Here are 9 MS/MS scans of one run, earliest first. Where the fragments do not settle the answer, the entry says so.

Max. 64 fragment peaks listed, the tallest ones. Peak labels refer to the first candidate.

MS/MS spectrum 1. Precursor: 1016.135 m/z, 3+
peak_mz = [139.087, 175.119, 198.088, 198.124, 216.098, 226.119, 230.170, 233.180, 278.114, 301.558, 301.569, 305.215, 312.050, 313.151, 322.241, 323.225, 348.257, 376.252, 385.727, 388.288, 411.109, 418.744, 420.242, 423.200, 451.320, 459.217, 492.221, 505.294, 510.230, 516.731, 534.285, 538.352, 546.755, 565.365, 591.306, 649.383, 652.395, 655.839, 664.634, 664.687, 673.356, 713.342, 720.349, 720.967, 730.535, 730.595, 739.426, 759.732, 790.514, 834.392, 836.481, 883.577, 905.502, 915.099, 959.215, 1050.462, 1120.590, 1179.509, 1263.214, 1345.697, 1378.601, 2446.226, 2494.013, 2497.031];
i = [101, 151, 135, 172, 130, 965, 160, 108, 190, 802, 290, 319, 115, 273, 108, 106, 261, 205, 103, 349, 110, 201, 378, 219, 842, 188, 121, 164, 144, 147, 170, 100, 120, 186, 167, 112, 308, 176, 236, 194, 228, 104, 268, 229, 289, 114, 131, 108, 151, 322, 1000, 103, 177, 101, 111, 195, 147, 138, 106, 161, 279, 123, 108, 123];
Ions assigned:
| m/z | ion |
|---|---|
| 451.320 | y1 |
| 565.365 | y2 |
| 652.395 | y3 |
| 739.426 | y4 |
| 836.481 | y5 |
| 418.744 | y5²⁺ |
| 420.242 | b1 |
| 534.285 | b3 |
| 591.306 | b4 |
| 720.349 | b5 |
| 834.392 | b6 |
| 1050.462 | b8 |
| 1179.509 | b9 |
| 1378.601 | b11 |
| 905.502 | y6-H3PO4 |
| 1120.590 | y8-H3PO4 |
| 1345.697 | y10-H3PO4 |
| 673.356 | y10-H3PO4²⁺ |
| 713.342 | y10-H2O²⁺ |
| 313.151 | internal PQS |
| 305.215 | tag ion |
Call: [TMTpro]-DGGGENTDEAQPQPQSQS[Phospho]PSSNK[TMTpro]
Conf.: 98%
Other candidates: n/a
PTMs: a TMTpro tag on the N-terminus, phosphorylation on S18 and a TMTpro tag on K23 | Backbone bonds with an ion: 13 of 22 | Taxon: Mus musculus | Order taken from the database: T7-D8, A10-Q11, P12-S18

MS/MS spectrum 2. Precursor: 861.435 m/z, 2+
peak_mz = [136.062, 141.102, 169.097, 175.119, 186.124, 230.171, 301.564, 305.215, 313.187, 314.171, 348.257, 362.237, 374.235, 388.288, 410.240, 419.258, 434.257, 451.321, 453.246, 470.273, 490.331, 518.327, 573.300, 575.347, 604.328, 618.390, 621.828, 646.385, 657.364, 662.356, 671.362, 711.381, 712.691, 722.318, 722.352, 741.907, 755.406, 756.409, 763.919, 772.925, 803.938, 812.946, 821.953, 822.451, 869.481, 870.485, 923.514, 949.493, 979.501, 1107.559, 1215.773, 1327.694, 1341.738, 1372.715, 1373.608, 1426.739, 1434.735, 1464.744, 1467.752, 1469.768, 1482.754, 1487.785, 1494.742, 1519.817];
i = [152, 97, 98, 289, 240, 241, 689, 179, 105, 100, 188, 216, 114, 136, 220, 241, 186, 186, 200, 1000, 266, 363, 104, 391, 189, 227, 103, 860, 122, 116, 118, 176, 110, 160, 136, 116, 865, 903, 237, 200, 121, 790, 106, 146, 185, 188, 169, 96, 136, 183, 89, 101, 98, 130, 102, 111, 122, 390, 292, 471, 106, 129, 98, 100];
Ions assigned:
| m/z | ion |
|---|---|
| 175.119 | y1 |
| 470.273 | y4 |
| 755.406 | y7 |
| 362.237 | b1 |
| 419.258 | b2 |
| 518.327 | b3 |
| 575.347 | b4 |
| 646.385 | b5 |
| 453.246 | y4-NH3 |
| 869.481 | b8-H3PO4 |
| 490.331 | a3 |
| 618.390 | a5 |
| 305.215 | tag ion |
| 870.485 | b8-H3PO4 13C |
Call: [TMTpro]-GGVGAPGS[Phospho]PSTPPTR
Conf.: 99%
Other candidates: n/a
PTMs: a TMTpro tag on the N-terminus and phosphorylation on S8 | Backbone bonds with an ion: 8 of 14 | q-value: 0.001 | Taxon: Mus musculus | Order taken from the database: P6-S8, P9-T11, P12-T14

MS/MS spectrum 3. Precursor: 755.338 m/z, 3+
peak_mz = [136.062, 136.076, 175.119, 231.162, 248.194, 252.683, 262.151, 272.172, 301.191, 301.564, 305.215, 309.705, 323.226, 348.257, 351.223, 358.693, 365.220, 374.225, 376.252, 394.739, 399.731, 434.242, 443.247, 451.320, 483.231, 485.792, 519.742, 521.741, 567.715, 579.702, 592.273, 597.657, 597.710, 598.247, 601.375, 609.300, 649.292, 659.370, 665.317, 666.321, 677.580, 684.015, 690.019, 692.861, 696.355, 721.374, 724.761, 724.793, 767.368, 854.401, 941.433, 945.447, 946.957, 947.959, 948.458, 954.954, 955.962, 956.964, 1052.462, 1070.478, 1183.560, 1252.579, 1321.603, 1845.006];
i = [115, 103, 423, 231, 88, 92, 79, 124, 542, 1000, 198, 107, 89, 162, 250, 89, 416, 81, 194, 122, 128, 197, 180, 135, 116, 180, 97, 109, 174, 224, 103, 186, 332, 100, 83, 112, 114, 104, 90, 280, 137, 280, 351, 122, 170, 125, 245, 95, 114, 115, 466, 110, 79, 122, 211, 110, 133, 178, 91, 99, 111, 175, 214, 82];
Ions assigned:
| m/z | ion |
|---|---|
| 175.119 | y1 |
| 262.151 | y2 |
| 609.300 | y5 |
| 666.321 | y6 |
| 767.368 | y7 |
| 854.401 | y8 |
| 941.433 | y9 |
| 1070.478 | y10 |
| 1183.560 | y11 |
| 231.162 | b1²⁺ |
| 649.292 | y6-NH3 |
| 1052.462 | y10-H2O |
| 1252.579 | y12-H3PO4 |
| 601.375 | b3-H3PO4 |
| 301.191 | b3-H3PO4²⁺ |
| 365.220 | b4-H3PO4²⁺ |
| 136.076 | imm Y |
| 305.215 | tag ion |
Call: [TMTpro]-RAS[Phospho]QSS[Phospho]LESSTGPSYSR
Conf.: 85%
Other candidates: [TMTpro]-RAS[Phospho]QS[Phospho]SLESSTGPSYSR - 10%
Same sequence; the site is what is uncertain.
PTMs: a TMTpro tag on the N-terminus, phosphorylation on S3 and phosphorylation on S6 | Backbone bonds with an ion: 10 of 16 | Taxon: Mus musculus | Order taken from the database: A2-S6, P13-Y15

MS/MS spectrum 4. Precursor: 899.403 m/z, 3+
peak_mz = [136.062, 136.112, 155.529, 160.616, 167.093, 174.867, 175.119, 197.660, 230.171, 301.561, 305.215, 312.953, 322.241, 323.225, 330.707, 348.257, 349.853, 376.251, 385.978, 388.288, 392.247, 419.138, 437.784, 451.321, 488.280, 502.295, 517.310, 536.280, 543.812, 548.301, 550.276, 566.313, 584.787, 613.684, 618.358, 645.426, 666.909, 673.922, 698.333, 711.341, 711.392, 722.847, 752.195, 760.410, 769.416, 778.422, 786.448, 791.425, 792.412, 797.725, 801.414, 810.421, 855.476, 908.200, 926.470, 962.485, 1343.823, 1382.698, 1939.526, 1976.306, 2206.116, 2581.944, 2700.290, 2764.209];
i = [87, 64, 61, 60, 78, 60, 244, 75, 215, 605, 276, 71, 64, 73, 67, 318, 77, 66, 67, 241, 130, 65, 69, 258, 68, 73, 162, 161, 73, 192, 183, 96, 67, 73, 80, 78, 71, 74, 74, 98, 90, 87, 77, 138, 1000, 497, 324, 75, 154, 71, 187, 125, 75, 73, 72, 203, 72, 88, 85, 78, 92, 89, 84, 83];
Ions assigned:
| m/z | ion |
|---|---|
| 175.119 | y1 |
| 517.310 | y4 |
| 618.358 | y5 |
| 786.448 | y7 |
| 392.247 | b1 |
| 566.313 | b3 |
| 791.425 | b6 |
| 962.485 | b9 |
| 550.276 | b10²⁺ |
| 769.416 | y7-NH3 |
| 855.476 | y8-H3PO4 |
| 548.301 | b3-H2O |
| 584.787 | b11-H3PO4²⁺ |
| 305.215 | tag ion |
Call: [TMTpro]-SSSPGAGGGHS[Phospho]TSTSTS[Phospho]PATTLQR
Conf.: 60%
Other candidates: none of these - 40%

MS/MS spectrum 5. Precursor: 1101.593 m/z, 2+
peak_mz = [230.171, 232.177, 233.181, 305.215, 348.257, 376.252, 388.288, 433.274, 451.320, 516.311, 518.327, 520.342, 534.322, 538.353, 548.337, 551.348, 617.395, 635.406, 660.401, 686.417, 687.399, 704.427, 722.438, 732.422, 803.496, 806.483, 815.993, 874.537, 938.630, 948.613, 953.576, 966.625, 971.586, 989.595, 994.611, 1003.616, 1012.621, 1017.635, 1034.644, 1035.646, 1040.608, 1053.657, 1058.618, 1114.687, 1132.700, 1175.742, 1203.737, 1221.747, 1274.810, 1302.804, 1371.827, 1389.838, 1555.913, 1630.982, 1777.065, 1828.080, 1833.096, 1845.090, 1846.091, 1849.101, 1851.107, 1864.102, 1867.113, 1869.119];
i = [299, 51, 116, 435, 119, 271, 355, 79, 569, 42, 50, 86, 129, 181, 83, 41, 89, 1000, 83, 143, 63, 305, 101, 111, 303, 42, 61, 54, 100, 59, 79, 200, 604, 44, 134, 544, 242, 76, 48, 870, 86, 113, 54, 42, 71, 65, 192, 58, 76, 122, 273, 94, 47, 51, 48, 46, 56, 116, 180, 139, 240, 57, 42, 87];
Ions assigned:
| m/z | ion |
|---|---|
| 451.320 | y1 |
| 538.353 | y2 |
| 635.406 | y3 |
| 376.252 | b1 |
| 433.274 | b2 |
| 534.322 | b3 |
| 966.625 | b4 |
| 520.342 | y2-H2O |
| 617.395 | y3-H2O |
| 704.427 | y4-H3PO4 |
| 803.496 | y5-H3PO4 |
| 874.537 | y6-H3PO4 |
| 971.586 | y7-H3PO4 |
| 516.311 | b3-H2O |
| 948.613 | b4-H2O |
| 1035.646 | b5-H3PO4 |
| 1132.700 | b6-H3PO4 |
| 1203.737 | b7-H3PO4 |
| 1302.804 | b8-H3PO4 |
| 348.257 | a1 |
| 938.630 | a4 |
| 305.215 | tag ion |
Call: [TMTpro]-AGTK[TMTpro]S[Phospho]PAVS[Phospho]PSK[TMTpro]
Conf.: 98%
Other candidates: n/a
PTMs: a TMTpro tag on the N-terminus, a TMTpro tag on K4, phosphorylation on S5, phosphorylation on S9 and a TMTpro tag on K12 | Backbone bonds with an ion: 7 of 11 | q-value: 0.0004 | Taxon: Mus musculus | Order taken from the database: S5-S9

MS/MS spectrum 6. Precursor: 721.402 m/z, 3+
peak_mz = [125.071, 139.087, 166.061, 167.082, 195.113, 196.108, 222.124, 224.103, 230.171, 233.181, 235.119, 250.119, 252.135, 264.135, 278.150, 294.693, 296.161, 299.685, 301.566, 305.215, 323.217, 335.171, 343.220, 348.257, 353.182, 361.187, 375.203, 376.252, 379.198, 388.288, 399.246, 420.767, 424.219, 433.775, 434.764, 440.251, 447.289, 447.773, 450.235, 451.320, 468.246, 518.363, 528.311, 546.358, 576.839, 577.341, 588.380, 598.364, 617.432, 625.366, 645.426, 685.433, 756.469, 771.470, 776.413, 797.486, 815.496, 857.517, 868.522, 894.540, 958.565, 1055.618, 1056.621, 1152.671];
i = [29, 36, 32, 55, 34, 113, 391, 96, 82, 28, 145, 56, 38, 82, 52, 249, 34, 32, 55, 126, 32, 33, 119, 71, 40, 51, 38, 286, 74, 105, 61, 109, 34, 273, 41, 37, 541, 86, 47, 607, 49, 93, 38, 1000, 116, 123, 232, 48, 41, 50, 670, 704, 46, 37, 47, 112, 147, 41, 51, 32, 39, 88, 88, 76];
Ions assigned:
| m/z | ion |
|---|---|
| 451.320 | y1 |
| 588.380 | y2 |
| 294.693 | y2²⁺ |
| 685.433 | y3 |
| 343.220 | y3²⁺ |
| 756.469 | y4 |
| 857.517 | y5 |
| 958.565 | y6 |
| 1055.618 | y7 |
| 528.311 | y7²⁺ |
| 1152.671 | y8 |
| 576.839 | y8²⁺ |
| 625.366 | y9²⁺ |
| 376.252 | b1 |
| 447.289 | b2 |
| 546.358 | b3 |
| 645.426 | b4 |
| 815.496 | b6-H3PO4 |
| 348.257 | a1 |
| 518.363 | a3 |
| 617.432 | a4 |
| 195.113 | internal PP |
| 235.119 | internal PH |
| 278.150 | internal PPT-H2O |
| 296.161 | internal PPT |
| 468.246 | internal PPTTA |
| 305.215 | tag ion |
| 577.341 | y8²⁺ 13C |
| 1056.621 | y7 13C |
Call: [TMTpro]-AAVVTS[Phospho]PPPTTAPHK[TMTpro]
Conf.: 90%
Other candidates: [TMTpro]-AAVVT[Phospho]SPPPTTAPHK[TMTpro] - 10%
Same sequence; the site is what is uncertain.
PTMs: a TMTpro tag on the N-terminus, phosphorylation on S6 and a TMTpro tag on K15 | Backbone bonds with an ion: 13 of 14 | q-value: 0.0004 | Taxon: Mus musculus | Order taken from the database: T5-S6

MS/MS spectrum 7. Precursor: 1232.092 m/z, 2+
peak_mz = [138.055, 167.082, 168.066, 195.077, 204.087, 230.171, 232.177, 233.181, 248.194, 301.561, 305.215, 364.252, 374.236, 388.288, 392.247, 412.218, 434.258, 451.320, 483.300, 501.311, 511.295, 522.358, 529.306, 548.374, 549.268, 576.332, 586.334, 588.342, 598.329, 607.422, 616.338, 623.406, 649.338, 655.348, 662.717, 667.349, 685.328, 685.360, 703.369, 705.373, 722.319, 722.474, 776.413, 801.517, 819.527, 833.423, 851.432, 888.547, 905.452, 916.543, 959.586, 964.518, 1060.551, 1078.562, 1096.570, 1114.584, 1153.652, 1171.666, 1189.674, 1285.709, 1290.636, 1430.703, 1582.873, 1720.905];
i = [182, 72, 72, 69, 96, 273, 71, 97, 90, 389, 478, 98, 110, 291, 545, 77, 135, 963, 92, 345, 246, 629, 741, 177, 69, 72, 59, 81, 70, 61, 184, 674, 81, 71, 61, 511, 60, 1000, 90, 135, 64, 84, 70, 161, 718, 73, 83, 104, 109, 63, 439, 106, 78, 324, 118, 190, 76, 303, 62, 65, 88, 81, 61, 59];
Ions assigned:
| m/z | ion |
|---|---|
| 451.320 | y1 |
| 522.358 | y2 |
| 623.406 | y3 |
| 722.474 | y4 |
| 819.527 | y5 |
| 392.247 | b1 |
| 529.306 | b2 |
| 616.338 | b3 |
| 801.517 | y5-H2O |
| 888.547 | y6-H3PO4 |
| 959.586 | y7-H3PO4 |
| 1171.666 | y9-H3PO4 |
| 586.334 | y9-H3PO4²⁺ |
| 1285.709 | y10-H3PO4 |
| 1582.873 | y13-H3PO4 |
| 511.295 | b2-H2O |
| 598.329 | b3-H2O |
| 685.360 | b4-H3PO4 |
| 1096.570 | b8-H3PO4 |
| 364.252 | a1 |
| 501.311 | a2 |
| 588.342 | a3 |
| 412.218 | internal PSLN |
| 305.215 | tag ion |
Call: [TMTpro]-SHSS[Phospho]PSLNPDAS[Phospho]PVTAK[TMTpro]
Conf.: 75%
Other candidates: [TMTpro]-SHSSPS[Phospho]LNPDAS[Phospho]PVTAK[TMTpro] - 20%
Same sequence; the site is what is uncertain.
Taxon: Mus musculus

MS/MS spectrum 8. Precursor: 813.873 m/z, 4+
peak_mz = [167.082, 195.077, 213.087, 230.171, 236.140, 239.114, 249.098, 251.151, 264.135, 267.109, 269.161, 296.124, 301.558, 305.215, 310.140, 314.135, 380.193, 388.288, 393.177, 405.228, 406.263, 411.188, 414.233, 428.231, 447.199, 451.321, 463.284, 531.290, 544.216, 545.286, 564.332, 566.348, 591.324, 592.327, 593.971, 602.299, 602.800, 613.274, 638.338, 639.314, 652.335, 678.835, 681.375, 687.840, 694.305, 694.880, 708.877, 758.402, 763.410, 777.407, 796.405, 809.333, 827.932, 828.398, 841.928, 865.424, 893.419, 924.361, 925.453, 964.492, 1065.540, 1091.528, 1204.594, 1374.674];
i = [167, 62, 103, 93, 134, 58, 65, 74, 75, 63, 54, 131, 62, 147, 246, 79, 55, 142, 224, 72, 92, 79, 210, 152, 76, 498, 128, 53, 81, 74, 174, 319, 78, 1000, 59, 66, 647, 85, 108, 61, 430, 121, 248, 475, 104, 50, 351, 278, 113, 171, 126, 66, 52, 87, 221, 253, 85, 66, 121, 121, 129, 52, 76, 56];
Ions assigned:
| m/z | ion |
|---|---|
| 451.321 | y1 |
| 566.348 | y2 |
| 681.375 | y3 |
| 796.405 | y4 |
| 406.263 | b1 |
| 463.284 | b2 |
| 592.327 | b3 |
| 865.424 | y5-H3PO4 |
| 964.492 | y6-H3PO4 |
| 1065.540 | y7-H3PO4 |
| 639.314 | y9-H3PO4²⁺ |
| 1374.674 | y10-H3PO4 |
| 687.840 | y10-H3PO4²⁺ |
| 758.402 | b5-H3PO4 |
| 545.286 | b8-H3PO4²⁺ |
| 1204.594 | b9-H3PO4 |
| 602.800 | b9-H3PO4²⁺ |
| 652.335 | b10-H3PO4²⁺ |
| 708.877 | b11-H3PO4²⁺ |
| 777.407 | b12-H3PO4²⁺ |
| 841.928 | b13-H3PO4²⁺ |
| 564.332 | a3 |
| 213.087 | internal PD |
| 239.114 | internal HE-CO |
| 249.098 | internal HE-H2O |
| 251.151 | internal LH |
| 267.109 | internal HE |
| 296.124 | internal PDT-H2O |
| 310.140 | internal PPD |
| 314.135 | internal PDT |
| 380.193 | internal LHE |
| 411.188 | internal PPDT |
| 447.199 | internal PPHD |
| 305.215 | tag ion |
Call: [TMTpro]-TGEPS[Phospho]PPHDVLHEPPDTVS[Phospho]DDDK[TMTpro]
Conf.: 99%
Other candidates: n/a
PTMs: a TMTpro tag on the N-terminus, phosphorylation on S5, phosphorylation on S19 and a TMTpro tag on K23 | Backbone bonds with an ion: 7 of 22 | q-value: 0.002 | Taxon: Mus musculus | Order taken from the database: P4-S19

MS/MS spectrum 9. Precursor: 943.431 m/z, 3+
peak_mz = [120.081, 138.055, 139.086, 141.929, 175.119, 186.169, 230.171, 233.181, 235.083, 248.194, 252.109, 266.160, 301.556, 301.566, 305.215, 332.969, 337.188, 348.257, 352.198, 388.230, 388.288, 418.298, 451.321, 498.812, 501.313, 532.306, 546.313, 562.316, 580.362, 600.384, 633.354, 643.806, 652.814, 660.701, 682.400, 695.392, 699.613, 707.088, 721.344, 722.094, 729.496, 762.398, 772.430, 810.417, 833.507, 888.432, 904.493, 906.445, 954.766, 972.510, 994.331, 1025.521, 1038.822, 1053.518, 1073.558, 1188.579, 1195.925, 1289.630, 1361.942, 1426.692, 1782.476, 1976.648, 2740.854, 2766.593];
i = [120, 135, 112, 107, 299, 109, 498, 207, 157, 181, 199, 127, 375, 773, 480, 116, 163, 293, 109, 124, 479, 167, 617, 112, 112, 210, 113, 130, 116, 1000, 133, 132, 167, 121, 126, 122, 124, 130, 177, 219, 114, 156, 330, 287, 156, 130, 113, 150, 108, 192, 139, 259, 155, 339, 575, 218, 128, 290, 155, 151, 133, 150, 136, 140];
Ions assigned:
| m/z | ion |
|---|---|
| 175.119 | y1 |
| 388.230 | y4 |
| 501.313 | y5 |
| 600.384 | y6 |
| 772.430 | y8 |
| 972.510 | y10 |
| 1073.558 | y11 |
| 1188.579 | y12 |
| 1289.630 | y13 |
| 1426.692 | y14 |
| 532.306 | b3-H3PO4 |
| 633.354 | b4-H3PO4 |
| 762.398 | b5-H3PO4 |
| 906.445 | b7-H3PO4 |
| 1053.518 | b8-H3PO4 |
| 652.814 | b10-H3PO4²⁺ |
| 721.344 | b11-H3PO4²⁺ |
| 120.081 | imm F |
| 305.215 | tag ion |
Call: [TMTpro]-SAS[Phospho]TESGFHNHTDTAEGDVLAAAR
Conf.: 40%
Other candidates: [TMTpro]-S[Phospho]ASTESGFHNHTDTAEGDVLAAAR - 40%; [TMTpro]-SAST[Phospho]ESGFHNHTDTAEGDVLAAAR - 10%; [TMTpro]-SASTES[Phospho]GFHNHTDTAEGDVLAAAR - 5%
Same sequence; the site is what is uncertain.
Taxon: Mus musculus

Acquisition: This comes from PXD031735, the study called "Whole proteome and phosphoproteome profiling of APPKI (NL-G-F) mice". The origin of the sample is Mus musculus. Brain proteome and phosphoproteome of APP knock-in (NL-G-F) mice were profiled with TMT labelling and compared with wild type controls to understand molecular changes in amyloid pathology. Recorded for this sample: material: brain. The digesting enzyme was trypsin. MS/MS on Q Exactive HF, fragmentation by HCD.